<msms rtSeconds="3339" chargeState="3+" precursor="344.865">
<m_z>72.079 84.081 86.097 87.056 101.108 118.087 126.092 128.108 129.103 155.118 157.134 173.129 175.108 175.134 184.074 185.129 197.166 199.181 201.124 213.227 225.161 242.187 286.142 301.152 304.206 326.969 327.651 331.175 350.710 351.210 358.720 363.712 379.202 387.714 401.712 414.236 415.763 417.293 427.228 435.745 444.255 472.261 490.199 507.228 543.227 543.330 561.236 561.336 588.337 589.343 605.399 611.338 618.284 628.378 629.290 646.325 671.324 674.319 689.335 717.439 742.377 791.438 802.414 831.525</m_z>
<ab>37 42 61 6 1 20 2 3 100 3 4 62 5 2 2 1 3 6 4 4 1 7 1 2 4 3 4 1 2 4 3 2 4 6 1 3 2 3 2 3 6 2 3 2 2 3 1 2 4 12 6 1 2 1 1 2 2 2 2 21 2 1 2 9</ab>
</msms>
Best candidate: KMDDKALLV
Est. probability: 98%
PTMs: none
Elemental formula: C45H81N11O14S
Matched intensity: 33%
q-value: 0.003
Source protein: 26S proteasome non-ATPase regulatory subunit 11 (PSMD11, O00231)
Location: 159-167
Observed mass: 1031.573 Da
Residues whose order the peaks leave open: K1-D4, K5-A6
Ion assignments: 86.10 = imm. L/I | 84.08 = imm. K-17 | 72.08 = imm. V | 118.09 = y1 | 490.20 = b4 | 802.41 = b7 | 671.32 = b6-18 | 689.34 = b6 | 401.71 = b7^2 | 101.11 = a1

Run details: Taxonomy: Homo sapiens. Recorded for this sample: extract: MHC class I immunoprecipitated peptides. The samples were not digested with a protease. Acquisition was done on orbitrap.